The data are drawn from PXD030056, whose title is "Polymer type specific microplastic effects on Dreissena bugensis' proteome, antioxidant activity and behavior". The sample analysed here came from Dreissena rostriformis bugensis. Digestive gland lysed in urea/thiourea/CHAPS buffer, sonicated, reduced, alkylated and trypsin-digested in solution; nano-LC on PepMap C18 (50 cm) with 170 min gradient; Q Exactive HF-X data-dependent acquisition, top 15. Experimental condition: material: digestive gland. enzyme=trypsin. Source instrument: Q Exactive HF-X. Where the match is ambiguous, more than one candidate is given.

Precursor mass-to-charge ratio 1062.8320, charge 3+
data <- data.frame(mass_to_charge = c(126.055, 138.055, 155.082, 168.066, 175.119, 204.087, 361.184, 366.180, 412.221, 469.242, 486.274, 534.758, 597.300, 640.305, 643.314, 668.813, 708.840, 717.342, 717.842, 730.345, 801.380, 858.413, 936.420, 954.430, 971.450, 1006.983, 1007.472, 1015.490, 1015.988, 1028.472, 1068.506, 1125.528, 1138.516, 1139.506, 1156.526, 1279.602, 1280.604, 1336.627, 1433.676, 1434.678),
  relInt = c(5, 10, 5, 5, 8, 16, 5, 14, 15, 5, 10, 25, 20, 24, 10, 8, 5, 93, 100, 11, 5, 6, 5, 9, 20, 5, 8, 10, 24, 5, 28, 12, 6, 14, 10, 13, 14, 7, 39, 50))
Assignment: TGDKGDSGPVGQPGLQGQPGPMGPP(ox)GASGPQGER
Conf.: 25%
Other candidates: TGDKGDSGPVGQGPLQGQPGPMGPP(ox)GASGPQGER (15%); other (60%)
Two adjacent residues could be the other way round.
Annotation under the best match:
m/z 175.119: y1
m/z 361.184: y3
m/z 534.758: y11^2
m/z 643.314: y6
m/z 668.813: y14-17^2
m/z 730.345: y7
m/z 801.380: y8
m/z 858.413: y9
m/z 954.430: b11-17
m/z 971.450: b11
m/z 1068.506: y11
m/z 1125.528: y12
m/z 1156.526: b25-17^2
m/z 1433.676: b32-17^2